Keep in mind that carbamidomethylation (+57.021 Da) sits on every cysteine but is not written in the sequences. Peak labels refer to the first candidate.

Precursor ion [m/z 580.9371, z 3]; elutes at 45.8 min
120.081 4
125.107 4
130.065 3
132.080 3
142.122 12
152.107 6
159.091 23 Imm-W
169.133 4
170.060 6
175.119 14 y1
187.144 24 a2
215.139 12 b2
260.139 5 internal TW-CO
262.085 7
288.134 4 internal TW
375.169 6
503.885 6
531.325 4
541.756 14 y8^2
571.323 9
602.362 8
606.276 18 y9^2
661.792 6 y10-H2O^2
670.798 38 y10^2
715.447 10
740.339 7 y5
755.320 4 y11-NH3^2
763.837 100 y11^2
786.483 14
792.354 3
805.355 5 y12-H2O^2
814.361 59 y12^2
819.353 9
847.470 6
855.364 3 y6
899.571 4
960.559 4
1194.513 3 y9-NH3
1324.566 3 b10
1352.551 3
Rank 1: LTWEEARDYCLER, very strong
PTMs: only the fixed ones | Theoretical neutral mass: 1739.7937 Da | Precursor mass error: -2.4 ppm | Cleavages seen: 9 of 12 | Organism: Mus musculus | Measured neutral mass: 1739.789 Da | Stretches of unproven order: A6-R7, Y9-C10, L11-E12
Likely interfering peptide: M(ox)NLAIALTAAR [z=2] - b2 262.085, b3 375.169, y5 531.325, y6 602.362, y7 715.447, y8 786.483, y9 899.571

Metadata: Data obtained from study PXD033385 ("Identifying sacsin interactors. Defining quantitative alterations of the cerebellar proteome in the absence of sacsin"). The study's record names Homo sapiens and Mus musculus. Protease used: trypsin. Fragmentation | HCD.